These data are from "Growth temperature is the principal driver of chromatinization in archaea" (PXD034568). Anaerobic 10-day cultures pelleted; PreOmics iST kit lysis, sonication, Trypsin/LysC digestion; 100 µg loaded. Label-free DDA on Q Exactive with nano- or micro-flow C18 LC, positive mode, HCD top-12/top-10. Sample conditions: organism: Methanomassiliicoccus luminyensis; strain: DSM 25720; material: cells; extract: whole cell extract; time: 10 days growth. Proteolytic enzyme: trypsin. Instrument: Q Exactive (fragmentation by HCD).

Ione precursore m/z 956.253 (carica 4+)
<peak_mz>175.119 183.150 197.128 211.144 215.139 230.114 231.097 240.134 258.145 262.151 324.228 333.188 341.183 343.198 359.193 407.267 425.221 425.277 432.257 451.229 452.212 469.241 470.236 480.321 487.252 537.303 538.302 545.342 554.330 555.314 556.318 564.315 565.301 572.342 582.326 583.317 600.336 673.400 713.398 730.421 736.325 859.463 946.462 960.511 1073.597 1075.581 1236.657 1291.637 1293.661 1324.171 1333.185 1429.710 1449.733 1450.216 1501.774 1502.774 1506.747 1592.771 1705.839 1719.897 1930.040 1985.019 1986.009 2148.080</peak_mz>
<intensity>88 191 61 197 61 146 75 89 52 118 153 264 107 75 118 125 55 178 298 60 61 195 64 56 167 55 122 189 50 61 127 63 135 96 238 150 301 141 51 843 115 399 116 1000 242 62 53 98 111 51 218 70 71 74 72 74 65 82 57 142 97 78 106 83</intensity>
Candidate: GSITQIPILTMPGDDITHPIPDLTGYITEGQIVASR as its M+2 isotope
Confidence: 99%
Modified residues: none
Share of listed intensity explained: 75%
Bond coverage: 18 of 35
Fragment matches:
960.511 y9
730.421 y7
859.463 y8
600.336 b6
432.257 y4
333.188 y3
1073.597 y10
582.326 b6-H2O
1333.185 y25^2
211.144 int IP
469.241 b5-H2O
183.150 int IP-CO
545.342 y5
425.277 int PILT
487.252 b5
324.228 int IPI
230.114 int TQ
1719.897 y16
673.400 y6
556.318 int PILTM
359.193 b4
262.151 y2
341.183 b4-H2O
1930.040 y18
572.342 a6
240.134 b3-H2O
175.119 y1
231.097 int TE
343.198 int ITQ
215.139 int IT
197.128 int IT-H2O
537.303 y10^2
1236.657 y11
258.145 b3
713.398 y7-NH3
1324.171 y25-H2O^2